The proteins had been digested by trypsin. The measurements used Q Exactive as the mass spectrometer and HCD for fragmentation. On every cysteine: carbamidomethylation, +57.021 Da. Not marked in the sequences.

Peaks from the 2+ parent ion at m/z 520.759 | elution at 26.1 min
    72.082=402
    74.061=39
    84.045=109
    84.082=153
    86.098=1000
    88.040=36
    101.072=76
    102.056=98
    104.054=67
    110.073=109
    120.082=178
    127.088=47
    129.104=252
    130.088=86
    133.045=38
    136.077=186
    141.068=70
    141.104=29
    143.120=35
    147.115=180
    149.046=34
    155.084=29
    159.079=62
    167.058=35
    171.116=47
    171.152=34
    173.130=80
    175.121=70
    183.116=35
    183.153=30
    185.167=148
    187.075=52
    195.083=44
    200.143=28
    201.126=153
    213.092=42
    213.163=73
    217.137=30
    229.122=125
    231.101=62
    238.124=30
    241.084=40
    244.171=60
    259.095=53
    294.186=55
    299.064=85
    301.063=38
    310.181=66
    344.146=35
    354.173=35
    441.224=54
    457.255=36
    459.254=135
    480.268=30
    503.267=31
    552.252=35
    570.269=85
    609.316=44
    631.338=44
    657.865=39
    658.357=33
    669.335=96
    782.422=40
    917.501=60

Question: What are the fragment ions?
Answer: 86.098 Imm-L/I; 72.082 Imm-V; 129.104 y1-H2O; 136.077 Imm-Y; 147.115 y1; 84.082 Imm-K-NH3; 201.126 int VE-CO; 185.167 int IV-CO; 229.122 int VE; 84.045 Imm-E-H2O; 102.056 a1; 669.335 y5; 130.088 y1-NH3; 570.269 y4; 213.163 int IV; 104.054 Imm-M; 310.181 y2; 231.101 a2; 441.224 y3; 259.095 b2; 241.084 b2-H2O; 782.422 y6; 552.252 y4-H2O; 354.173 b3-H2O

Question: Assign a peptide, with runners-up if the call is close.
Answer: EEIVEMYK (99%)

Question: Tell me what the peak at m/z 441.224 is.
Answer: The signal at m/z 441.224 corresponds to y3, namely the last 3 residues (MYK), charge 1+.